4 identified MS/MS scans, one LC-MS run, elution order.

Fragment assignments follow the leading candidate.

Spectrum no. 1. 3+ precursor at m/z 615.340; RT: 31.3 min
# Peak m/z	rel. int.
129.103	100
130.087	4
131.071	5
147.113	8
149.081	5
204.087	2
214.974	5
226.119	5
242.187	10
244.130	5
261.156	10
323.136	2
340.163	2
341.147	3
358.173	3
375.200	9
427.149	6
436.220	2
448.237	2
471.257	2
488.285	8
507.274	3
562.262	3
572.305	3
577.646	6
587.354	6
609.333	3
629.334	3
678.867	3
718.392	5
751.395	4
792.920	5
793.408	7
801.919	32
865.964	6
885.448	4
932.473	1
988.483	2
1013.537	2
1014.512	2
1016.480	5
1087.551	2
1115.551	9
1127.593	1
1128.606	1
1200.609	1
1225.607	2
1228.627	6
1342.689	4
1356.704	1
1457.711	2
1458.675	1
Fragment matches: 147.113 y1, 261.156 y2, 375.200 y3, 488.285 y4, 587.354 y5, 718.392 y6, 751.395 y12²⁺, 801.919 y13²⁺, 865.964 y14²⁺, 577.646 y14³⁺, 242.187 b2, 1013.537 b8, 507.274 b8²⁺, 629.334 b10²⁺, 678.867 b11²⁺, 129.103 y1-H2O, 130.087 y1-NH3, 244.130 y2-NH3, 358.173 y3-NH3, 471.257 y4-NH3, 792.920 y13-H2O²⁺, 793.408 y13-NH3²⁺, 609.333 prec-H2O³⁺
Top hit: IKTQEREQIMVLNNK, almost certain

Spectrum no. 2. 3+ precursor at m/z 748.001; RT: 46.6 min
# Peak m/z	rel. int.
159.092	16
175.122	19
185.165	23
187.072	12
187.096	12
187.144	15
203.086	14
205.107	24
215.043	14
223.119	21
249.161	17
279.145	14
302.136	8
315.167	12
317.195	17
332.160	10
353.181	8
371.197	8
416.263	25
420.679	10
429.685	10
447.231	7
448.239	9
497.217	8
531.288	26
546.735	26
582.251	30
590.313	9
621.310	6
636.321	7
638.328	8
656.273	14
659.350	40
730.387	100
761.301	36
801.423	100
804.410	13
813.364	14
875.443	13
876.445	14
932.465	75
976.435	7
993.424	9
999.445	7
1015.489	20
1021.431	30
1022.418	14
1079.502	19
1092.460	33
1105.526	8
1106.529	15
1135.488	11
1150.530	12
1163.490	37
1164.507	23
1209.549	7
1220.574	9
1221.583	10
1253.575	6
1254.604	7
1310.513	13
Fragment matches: 175.122 y1, 317.195 y3, 416.263 y4, 531.288 y5, 659.350 y6, 730.387 y7, 801.423 y8, 932.465 y9, 1079.502 y10, 1150.530 y11, 1221.583 y12, 187.072 b2, 761.301 b7, 429.685 b8²⁺, 1021.431 b9, 1092.460 b10, 546.735 b10²⁺, 1163.490 b11, 582.251 b11²⁺, 1310.513 b12, 656.273 b6-H2O, 420.679 b8-H2O²⁺, 203.086 int(MA), 332.160 int(PYA)
Top hit: ADRDESSPYAAM(ox)MAAQDVAAR, highly likely / ADRDESSPYAAMM(ox)AAQDVAAR, less likely

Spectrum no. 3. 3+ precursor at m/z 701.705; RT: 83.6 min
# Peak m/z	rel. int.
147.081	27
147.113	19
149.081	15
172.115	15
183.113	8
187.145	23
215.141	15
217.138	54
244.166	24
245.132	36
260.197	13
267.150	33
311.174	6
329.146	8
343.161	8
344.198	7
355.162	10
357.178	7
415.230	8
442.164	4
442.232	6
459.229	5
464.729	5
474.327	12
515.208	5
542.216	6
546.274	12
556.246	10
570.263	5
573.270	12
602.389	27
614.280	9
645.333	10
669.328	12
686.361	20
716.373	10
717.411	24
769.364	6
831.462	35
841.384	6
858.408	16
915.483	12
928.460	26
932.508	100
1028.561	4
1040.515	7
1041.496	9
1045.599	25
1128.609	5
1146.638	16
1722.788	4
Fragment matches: 147.113 y1, 260.197 y2, 187.145 y3²⁺, 474.327 y4, 602.389 y6, 717.411 y7, 831.462 y8, 932.508 y9, 1045.599 y10, 1146.638 y11, 245.132 b2, 344.198 b3, 459.229 b4, 573.270 b5, 686.361 b6, 858.408 b8, 915.483 y9-NH3, 1028.561 y10-NH3, 556.246 b5-NH3, 669.328 b6-NH3, 841.384 b8-NH3, 1040.515 b10-H2O, 1041.496 b10-NH3, 217.138 a2, 215.141 int(TI), 329.146 int(VDN), 343.161 int(DNI), 442.232 int(LVDN)
Top hit: MLVDNIGDVTITNDGATILK, almost certain

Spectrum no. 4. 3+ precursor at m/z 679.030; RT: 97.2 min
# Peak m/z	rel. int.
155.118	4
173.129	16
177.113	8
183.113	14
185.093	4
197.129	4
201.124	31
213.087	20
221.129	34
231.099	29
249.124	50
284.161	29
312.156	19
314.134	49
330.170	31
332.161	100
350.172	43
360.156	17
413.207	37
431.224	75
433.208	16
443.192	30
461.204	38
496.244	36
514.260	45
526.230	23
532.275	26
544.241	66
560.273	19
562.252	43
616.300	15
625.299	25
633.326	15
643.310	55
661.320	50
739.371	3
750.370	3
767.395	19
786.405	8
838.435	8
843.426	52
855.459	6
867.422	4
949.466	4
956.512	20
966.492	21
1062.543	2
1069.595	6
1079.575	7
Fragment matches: 786.405 y6, 843.426 y7, 956.512 y8, 1069.595 y9, 197.129 b2, 767.395 b7, 838.435 b8, 966.492 b9, 1079.575 b10, 413.207 y7-H2O²⁺, 750.370 b7-NH3, 949.466 b9-NH3, 1062.543 b10-NH3
Top hit: VPVDNLEAQLIGLDYFTK, highly likely

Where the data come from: Organism(s): Plasmodium falciparum 3D7. Formaldehyde cross-linked ring-stage parasites, nuclear chromatin sonicated, anti-HA immunoprecipitation of dCas9-3HA, on-bead trypsin/LysC digestion, C18 StageTip desalting; nanoLC-MS/MS data-dependent label-free on Q Exactive HF-X. Recorded for this sample: strain: 3D7. Protease for the digest: trypsin. Mass spectrometer Q Exactive HF-X, fragmentation HCD.